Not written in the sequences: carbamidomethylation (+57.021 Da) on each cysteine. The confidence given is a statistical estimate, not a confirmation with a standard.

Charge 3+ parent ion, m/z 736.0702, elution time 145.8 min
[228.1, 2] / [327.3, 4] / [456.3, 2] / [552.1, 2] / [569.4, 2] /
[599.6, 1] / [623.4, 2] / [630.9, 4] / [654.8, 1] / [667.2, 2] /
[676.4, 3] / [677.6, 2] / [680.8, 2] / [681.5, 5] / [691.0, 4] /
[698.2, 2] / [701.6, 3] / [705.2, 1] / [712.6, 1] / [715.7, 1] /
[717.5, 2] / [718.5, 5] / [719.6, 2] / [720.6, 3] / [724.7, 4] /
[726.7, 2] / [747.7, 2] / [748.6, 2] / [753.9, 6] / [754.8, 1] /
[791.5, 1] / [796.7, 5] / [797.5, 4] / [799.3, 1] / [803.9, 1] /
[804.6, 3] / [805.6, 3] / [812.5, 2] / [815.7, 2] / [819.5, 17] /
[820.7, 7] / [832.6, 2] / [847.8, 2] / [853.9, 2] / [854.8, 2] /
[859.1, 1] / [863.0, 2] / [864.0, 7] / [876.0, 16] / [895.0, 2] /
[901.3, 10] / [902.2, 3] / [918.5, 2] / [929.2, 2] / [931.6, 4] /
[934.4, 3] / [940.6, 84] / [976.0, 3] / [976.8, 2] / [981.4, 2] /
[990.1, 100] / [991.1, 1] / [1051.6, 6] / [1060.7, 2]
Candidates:
1. NLVEIYLTSIIDNLHNAQK(+8) - 99%
Mods: a heavy SILAC label on K19
Bond coverage: 7 of 18
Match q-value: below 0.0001
Residues the ladder does not order: N1-L2, Y6-L7, T8-I10, I11-N13, L14-K19
What each peak is: 228.1 -> b2+; 327.3 -> b3+; 456.3 -> b4+; 681.5 -> y12++; 718.5 -> y6+; 719.6 -> y6+ iso1; 819.5 -> y14++; 876.0 -> y15++; 940.6 -> y16++; 990.1 -> y17++; 1060.7 -> y9+

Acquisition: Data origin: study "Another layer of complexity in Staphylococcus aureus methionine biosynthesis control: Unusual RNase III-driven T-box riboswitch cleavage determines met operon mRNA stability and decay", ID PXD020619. Organism(s): Staphylococcus aureus subsp. aureus str. Newman. The proteins were cleaved with trypsin. Fragmented using CID. Expect fragment mass errors of up to 0.5 m/z.